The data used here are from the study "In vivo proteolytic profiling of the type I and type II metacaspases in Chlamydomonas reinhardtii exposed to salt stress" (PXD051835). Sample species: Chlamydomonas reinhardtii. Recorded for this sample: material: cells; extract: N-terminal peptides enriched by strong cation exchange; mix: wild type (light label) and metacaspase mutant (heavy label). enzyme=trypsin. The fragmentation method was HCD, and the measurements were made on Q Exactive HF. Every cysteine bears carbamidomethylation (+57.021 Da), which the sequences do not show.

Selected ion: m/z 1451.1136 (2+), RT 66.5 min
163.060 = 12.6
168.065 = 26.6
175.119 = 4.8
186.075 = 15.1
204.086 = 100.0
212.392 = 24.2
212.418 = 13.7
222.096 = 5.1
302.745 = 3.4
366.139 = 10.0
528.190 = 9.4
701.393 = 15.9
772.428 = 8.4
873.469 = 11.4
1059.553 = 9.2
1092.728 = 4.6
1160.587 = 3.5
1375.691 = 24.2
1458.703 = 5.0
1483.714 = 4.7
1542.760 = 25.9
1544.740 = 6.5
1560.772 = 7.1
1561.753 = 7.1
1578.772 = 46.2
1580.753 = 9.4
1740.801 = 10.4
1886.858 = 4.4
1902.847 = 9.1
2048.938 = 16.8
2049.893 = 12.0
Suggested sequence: NTTWTAPAGTTVR plus an N-glycan near 1525 Da; its composition is open, taking the precursor as the M+1 isotope peak (good, 90%)
Neutral mass: 2900.213 Da
Ion assignments:
175.119 → y1
701.393 → y7
772.428 → y8
873.469 → y9
1059.553 → y10
1160.587 → y11
168.065 → oxonium HexNAc-2H2O
186.075 → oxonium HexNAc-H2O
204.086 → oxonium HexNAc
366.139 → oxonium HexHexNAc
528.190 → oxonium Hex2HexNAc
1375.691 → Y0
1578.772 → Y1